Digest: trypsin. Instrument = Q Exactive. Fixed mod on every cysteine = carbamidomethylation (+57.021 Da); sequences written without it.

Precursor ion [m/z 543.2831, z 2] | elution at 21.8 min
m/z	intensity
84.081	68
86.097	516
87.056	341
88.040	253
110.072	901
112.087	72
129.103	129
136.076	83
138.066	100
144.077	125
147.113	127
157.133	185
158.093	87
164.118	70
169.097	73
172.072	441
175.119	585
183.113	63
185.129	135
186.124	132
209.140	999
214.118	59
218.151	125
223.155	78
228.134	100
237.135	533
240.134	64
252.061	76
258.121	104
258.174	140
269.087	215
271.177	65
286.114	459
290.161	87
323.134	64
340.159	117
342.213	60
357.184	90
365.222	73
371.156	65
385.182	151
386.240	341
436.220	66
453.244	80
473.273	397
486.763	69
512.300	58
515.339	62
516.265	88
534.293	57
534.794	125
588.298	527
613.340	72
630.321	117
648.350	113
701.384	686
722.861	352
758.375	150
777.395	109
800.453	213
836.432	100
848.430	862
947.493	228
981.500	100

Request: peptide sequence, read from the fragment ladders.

The precursor at m/z 543.2831 with charge 2+ has a neutral mass of 1084.552 Da.

y series, C-terminal end first, starting from the mass of water plus a proton (19.018):
y1 147.113: +128.095 = K
y2 218.151: +71.038 = A
y4 386.240: +168.089 = a gap that fits A + P (order open)
y5 473.273: +87.033 = S
y6 588.298: +115.025 = D
y7 701.384: +113.086 = L/I
y8 800.453: +99.069 = V
The whole peptide (MH+) lies 285.11 above the last y ion, matching a gap, not read here

b ladder, read from the N-terminal end, beginning with a proton (1.007):
b2 172.072: +171.065 = a gap that fits G + N (order open)
b3 286.114: +114.042 = N
b4 385.182: +99.068 = V

The steps fix <171.065>NVLDS<168.089>AK, where a mass stands for residues that they leave open. Any L could be I.

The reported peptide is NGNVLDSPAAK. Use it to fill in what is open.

171.065: NG, 171.064 by calculation
168.089: PA, 168.090 by calculation
Calculated mass 1084.551 Da; observed 1084.552 Da.

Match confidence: 0.99
Fragment matches: 701.384: y7; 588.298: y6; 86.097: Imm-L/I; 286.114: b3; 172.072: b2; 473.273: y5; 386.240: y4; 87.056: a1; 88.040: Imm-D; 269.087: b3-NH3; 800.453: y8; 385.182: b4; 129.103: y1-H2O; 147.113: y1; 218.151: y2; 144.077: a2; 258.121: a3; 228.134: y5-H2O^2+; 84.081: Imm-K-NH3; 271.177: y3-H2O; 371.156: int DSPA; 240.134: int PAA